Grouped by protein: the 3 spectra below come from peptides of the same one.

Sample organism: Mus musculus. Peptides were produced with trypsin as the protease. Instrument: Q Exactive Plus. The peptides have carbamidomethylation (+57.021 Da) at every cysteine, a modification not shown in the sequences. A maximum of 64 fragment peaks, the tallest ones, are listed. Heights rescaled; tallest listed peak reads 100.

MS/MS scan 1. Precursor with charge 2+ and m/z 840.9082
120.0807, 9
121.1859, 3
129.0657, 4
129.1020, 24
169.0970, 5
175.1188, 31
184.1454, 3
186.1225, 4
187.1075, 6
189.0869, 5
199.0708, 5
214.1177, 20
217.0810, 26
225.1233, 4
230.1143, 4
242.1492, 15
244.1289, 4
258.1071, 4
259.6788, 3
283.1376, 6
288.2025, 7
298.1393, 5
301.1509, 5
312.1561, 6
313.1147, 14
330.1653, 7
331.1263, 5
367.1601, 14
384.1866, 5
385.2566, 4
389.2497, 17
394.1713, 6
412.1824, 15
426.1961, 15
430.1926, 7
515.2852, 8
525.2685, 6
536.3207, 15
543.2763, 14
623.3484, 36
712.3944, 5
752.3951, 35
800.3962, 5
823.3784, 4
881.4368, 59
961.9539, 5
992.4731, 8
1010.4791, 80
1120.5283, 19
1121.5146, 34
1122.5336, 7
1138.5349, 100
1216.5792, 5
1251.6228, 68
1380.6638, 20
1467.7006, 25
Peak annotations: {"120.0807": "immonium F", "169.0970": "int VS-H2O", "175.1188": "y1", "186.1225": "a3", "187.1075": "int VS", "189.0869": "int SE-CO", "199.0708": "int SE-H2O", "214.1177": "b3", "217.0810": "int SE", "230.1143": "int QE-CO", "242.1492": "int LQ", "244.1289": "int GVS", "258.1071": "int QE", "283.1376": "b4-H2O", "288.2025": "y2", "301.1509": "b4", "312.1561": "int SEL-H2O", "330.1653": "int SEL", "389.2497": "y3", "412.1824": "b5-H2O", "430.1926": "b5", "515.2852": "a6", "525.2685": "b6-H2O", "536.3207": "y4", "543.2763": "b6", "623.3484": "y5", "752.3951": "y6", "881.4368": "y7", "992.4731": "y8-H2O", "1010.4791": "y8", "1120.5283": "y9-H2O", "1121.5146": "y9-NH3", "1138.5349": "y9", "1251.6228": "y10", "1380.6638": "y11", "1467.7006": "y12"}
Likeliest peptide: GGVSELQEEESFTLR (99%)

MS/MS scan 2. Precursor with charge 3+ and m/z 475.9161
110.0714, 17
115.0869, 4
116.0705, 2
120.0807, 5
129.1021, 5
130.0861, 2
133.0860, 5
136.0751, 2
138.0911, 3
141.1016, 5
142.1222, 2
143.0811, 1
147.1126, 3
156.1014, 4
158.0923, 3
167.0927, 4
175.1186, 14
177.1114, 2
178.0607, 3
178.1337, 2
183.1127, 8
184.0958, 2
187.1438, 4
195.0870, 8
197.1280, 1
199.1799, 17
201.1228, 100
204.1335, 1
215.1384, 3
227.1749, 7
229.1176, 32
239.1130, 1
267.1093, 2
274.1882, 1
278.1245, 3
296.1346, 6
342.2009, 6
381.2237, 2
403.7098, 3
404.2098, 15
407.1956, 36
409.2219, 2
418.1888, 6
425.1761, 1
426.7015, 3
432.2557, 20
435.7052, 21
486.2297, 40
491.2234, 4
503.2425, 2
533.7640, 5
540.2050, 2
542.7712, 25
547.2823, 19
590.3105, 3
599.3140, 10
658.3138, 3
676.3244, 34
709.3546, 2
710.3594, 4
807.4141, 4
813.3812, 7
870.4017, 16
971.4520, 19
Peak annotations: {"110.0714": "immonium H", "158.0923": "y1-NH3", "167.0927": "int GH-CO", "175.1186": "y1", "187.1438": "int LT-CO", "195.0870": "int GH", "197.1280": "int LT-H2O", "199.1799": "int LL-CO", "201.1228": "a2", "215.1384": "int LT", "227.1749": "int LL", "229.1176": "b2", "239.1130": "int HE-CO", "267.1093": "int HE", "274.1882": "y2", "278.1245": "int TGH-H2O", "296.1346": "int TGH", "342.2009": "b3", "407.1956": "y7++", "409.2219": "int LTGH", "425.1761": "int TGHE", "426.7015": "y8-H2O++", "432.2557": "y4", "435.7052": "y8++", "486.2297": "y9++", "533.7640": "y10-H2O++", "542.7712": "y10++", "547.2823": "y5", "590.3105": "y11-H2O++", "599.3140": "y11++", "658.3138": "y6-H2O", "676.3244": "y6", "813.3812": "y7", "870.4017": "y8", "971.4520": "y9"}
Likeliest peptide: DLLLTGHEDGTVR (99%)

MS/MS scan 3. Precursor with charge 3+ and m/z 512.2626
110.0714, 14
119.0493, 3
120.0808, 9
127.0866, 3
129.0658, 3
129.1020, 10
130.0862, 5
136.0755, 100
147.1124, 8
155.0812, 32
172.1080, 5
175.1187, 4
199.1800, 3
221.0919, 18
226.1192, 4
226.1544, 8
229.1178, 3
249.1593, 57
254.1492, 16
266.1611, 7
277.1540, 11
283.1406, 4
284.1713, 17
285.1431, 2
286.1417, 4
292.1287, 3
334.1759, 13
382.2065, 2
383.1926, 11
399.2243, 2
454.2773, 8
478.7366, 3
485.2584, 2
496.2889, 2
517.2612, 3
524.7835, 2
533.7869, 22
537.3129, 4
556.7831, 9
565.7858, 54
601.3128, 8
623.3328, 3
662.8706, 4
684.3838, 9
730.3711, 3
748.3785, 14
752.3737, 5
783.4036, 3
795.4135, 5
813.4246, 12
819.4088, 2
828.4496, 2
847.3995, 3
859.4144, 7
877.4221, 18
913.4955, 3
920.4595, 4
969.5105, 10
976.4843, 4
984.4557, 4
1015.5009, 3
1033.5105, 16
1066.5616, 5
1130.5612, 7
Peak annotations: {"110.0714": "immonium H", "120.0808": "immonium F", "127.0866": "int PG-CO", "129.0658": "int GA", "129.1020": "y1-H2O", "130.0862": "y1-NH3", "136.0755": "immonium Y", "147.1124": "y1", "155.0812": "int PG", "221.0919": "int YG", "226.1192": "int GAP", "229.1178": "int VE", "249.1593": "a2", "254.1492": "int PGV", "266.1611": "y2-H2O", "277.1540": "b2", "283.1406": "int GAPG", "284.1713": "y2", "286.1417": "int GVE", "292.1287": "int YGA", "334.1759": "b3", "383.1926": "int PGVE", "454.2773": "y4", "485.2584": "y9-CH4SO++", "517.2612": "y9++", "533.7869": "y10-CH4SO++", "537.3129": "y5-CH4SO", "556.7831": "y10-H2O++", "565.7858": "y10++", "601.3128": "y5", "684.3838": "y6-CH4SO", "748.3785": "y6", "813.4246": "y7-CH4SO", "859.4144": "y7-H2O", "877.4221": "y7", "969.5105": "y9-CH4SO", "976.4843": "y8", "1015.5009": "y9-H2O", "1033.5105": "y9", "1066.5616": "y10-CH4SO", "1130.5612": "y10"}
Likeliest peptide: LYGAPGVEFM[+15.9949]GLHK (99%)

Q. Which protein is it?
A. LLGL scribble cell polarity complex component 2 (Llgl2, Q3TJ91).

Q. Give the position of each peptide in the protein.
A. LYGAPGVEFMGLHK (58-71), GGVSELQEEESFTLR (106-120), DLLLTGHEDGTVR (436-448).

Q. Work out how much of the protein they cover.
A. 42/1027 residues (4%).